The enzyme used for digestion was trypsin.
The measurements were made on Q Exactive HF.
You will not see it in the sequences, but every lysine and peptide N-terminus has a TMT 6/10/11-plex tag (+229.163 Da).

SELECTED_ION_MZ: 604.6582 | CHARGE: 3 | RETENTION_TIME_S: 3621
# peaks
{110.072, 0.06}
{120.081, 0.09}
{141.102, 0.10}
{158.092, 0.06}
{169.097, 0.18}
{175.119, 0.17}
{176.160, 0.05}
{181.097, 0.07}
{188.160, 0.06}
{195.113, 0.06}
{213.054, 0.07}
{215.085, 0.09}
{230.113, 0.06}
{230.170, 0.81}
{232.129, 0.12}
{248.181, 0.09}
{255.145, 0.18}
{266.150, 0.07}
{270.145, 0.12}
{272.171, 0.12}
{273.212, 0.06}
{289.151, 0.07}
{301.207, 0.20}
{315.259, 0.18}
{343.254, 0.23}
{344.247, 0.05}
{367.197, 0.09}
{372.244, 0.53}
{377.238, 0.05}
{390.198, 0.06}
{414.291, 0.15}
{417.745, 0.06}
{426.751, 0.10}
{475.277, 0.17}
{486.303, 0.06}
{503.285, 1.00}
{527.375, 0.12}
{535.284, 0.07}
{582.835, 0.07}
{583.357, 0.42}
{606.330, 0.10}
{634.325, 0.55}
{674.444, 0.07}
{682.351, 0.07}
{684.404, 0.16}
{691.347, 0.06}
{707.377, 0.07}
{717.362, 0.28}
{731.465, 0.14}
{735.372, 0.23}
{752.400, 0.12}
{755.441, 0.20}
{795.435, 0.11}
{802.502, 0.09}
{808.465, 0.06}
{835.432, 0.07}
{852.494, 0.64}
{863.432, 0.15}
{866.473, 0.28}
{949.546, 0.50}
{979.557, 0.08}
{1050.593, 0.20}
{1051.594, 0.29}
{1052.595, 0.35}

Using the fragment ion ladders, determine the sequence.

Neutral precursor mass: 1810.953 Da, from m/z 604.6582 at charge 3+.

For the y series, read from the C-terminus and start from water plus a proton (19.018):
y1 175.119: +156.101 = R
y2 272.171: +97.052 = P
y4 486.303: +214.132 = a gap that could be L/I + T
y5 583.357: +97.054 = P
y6 684.404: +101.047 = T
y7 755.441: +71.037 = A
y8 852.494: +97.053 = P
y9 949.546: +97.052 = P
Taking the last y ion from MH+ leaves 862.41 = residues left unassigned

The b ladder begins at 1.007 (a proton) and is read from the N-terminus:
b1 301.207: +300.200 = A with the terminal +229.16
b2 372.244: +71.037 = A
b3 503.285: +131.041 = M
b4 634.325: +131.040 = M
b5 735.372: +101.047 = T
b6 863.432: +128.060 = Q

From these steps alone: AAMMTQPPATP<gap 214.132>PR.

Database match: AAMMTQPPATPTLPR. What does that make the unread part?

Gap 214.132 -> TL (214.132)
Whole peptide: calculated 1810.964 Da, measured 1810.953.

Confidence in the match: 99%
Peaks accounted for: 141.102 = int(PA-CO); 158.092 = y1-NH3+; 169.097 = int(PA); 175.119 = y1+; 195.113 = int(PP); 230.113 = int(TQ); 230.170 = intact tag; 255.145 = y2-NH3+; 266.150 = int(PPA); 270.145 = int(PAT); 272.171 = y2+; 273.212 = a1+; 301.207 = b1+; 344.247 = a2+; 367.197 = int(PPAT); 372.244 = b2+; 417.745 = y8-H2O++; 426.751 = y8++; 475.277 = y9++; 486.303 = y4+; 503.285 = b3+; 583.357 = y5+; 606.330 = a4+; 634.325 = b4+; 684.404 = y6+; 707.377 = a5+; 717.362 = b5-H2O+; 735.372 = b5+; 755.441 = y7+; 835.432 = a6+; 852.494 = y8+; 863.432 = b6+; 949.546 = y9+